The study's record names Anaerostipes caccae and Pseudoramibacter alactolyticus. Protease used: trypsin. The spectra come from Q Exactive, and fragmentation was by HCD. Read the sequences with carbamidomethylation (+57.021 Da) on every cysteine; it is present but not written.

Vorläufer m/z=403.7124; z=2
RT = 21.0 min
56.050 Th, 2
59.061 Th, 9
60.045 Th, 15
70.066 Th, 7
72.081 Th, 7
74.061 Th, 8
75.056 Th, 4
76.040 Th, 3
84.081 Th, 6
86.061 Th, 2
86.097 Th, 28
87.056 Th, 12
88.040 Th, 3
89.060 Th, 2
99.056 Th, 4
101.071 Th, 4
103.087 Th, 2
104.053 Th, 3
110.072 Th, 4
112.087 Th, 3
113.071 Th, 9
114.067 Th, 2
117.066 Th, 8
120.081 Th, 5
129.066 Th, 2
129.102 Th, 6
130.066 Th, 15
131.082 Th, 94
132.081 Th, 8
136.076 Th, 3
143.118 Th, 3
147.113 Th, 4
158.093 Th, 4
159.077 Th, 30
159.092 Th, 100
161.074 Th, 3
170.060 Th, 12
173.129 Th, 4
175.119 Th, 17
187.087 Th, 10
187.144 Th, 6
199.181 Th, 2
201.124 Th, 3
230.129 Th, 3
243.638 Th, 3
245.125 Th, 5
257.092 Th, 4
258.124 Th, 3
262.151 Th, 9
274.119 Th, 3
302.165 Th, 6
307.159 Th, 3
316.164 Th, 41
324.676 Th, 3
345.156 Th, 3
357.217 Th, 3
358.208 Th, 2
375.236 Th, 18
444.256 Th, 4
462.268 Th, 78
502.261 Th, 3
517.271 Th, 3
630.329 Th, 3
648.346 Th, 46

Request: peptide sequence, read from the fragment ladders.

In neutral form, the 2+ precursor at m/z 403.7124 has a mass of 805.410 Da.

Take water plus a proton (19.018) as the start and read the y series from the C-terminus:
y1 175.119: +156.101 = R
y2 262.151: +87.032 = S
y3 375.236: +113.085 = L/I
y4 462.268: +87.032 = S
y5 648.346: +186.078 = W
Remaining mass between the last y ion and MH+: 158.07 = a gap (could be A + S, or G + T, in either order)

Reading from the N-terminal end, the b series starts at a proton (1.007):
b2 159.077: +158.070 = a gap (could be A + S, or G + T, in either order)
b3 345.156: +186.079 = W

Combined: [gap 158.070]WSLSR. These steps give only the mass of each gap. Leu and Ile weigh the same, so both are written L.

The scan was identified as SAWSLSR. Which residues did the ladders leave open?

Gap 158.070 -> SA (158.069)
Whole peptide: calculated 805.408 Da, measured 805.410.

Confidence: 99%
Ions assigned:
m/z 60.045: a1
m/z 86.097: immonium L/I
m/z 112.087: immonium R-NH3
m/z 131.082: a2
m/z 158.093: y1-NH3
m/z 159.077: b2
m/z 159.092: immonium W
m/z 173.129: internal SL-CO
m/z 175.119: y1
m/z 201.124: internal SL
m/z 230.129: internal AW-CO
m/z 245.125: y2-NH3
m/z 258.124: internal AW
m/z 262.151: y2
m/z 274.119: internal WS
m/z 316.164: y5-NH3++
m/z 324.676: y5++
m/z 345.156: b3
m/z 358.208: y3-NH3
m/z 375.236: y3
m/z 444.256: y4-H2O
m/z 462.268: y4
m/z 648.346: y5